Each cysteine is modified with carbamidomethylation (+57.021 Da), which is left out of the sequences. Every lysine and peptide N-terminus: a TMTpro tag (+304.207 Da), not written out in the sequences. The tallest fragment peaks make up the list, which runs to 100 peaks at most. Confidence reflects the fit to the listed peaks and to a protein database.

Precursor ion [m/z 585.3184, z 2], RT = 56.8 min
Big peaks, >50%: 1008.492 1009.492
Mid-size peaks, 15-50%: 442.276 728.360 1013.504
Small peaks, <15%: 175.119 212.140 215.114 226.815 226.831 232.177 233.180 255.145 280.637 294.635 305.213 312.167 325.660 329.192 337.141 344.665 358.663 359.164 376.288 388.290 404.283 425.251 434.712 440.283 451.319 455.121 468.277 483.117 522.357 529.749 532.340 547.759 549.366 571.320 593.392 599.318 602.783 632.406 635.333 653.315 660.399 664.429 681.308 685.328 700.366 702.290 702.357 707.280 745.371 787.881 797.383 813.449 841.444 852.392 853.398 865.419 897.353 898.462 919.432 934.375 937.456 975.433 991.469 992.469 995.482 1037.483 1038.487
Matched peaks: 175.119 -> y1, 329.192 -> y3, 442.276 -> y4, 571.320 -> y5, 702.357 -> y6, 468.277 -> b1, 599.318 -> b2, 728.360 -> b3, 841.444 -> b4, 898.462 -> b5, 255.145 -> y2-NH3, 312.167 -> y3-NH3, 425.251 -> y4-NH3, 685.328 -> y6-NH3, 440.283 -> a1, 700.366 -> a3, 813.449 -> a4, 305.213 -> cleaved tag
Top candidate: YMELGPR
Assignment confidence: 0.99
Bond coverage: 6 of 6 | Observed mass: 1168.622 Da

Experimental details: Protease used: trypsin. The mass spectrometer used for acquisition was Orbitrap Fusion Lumos.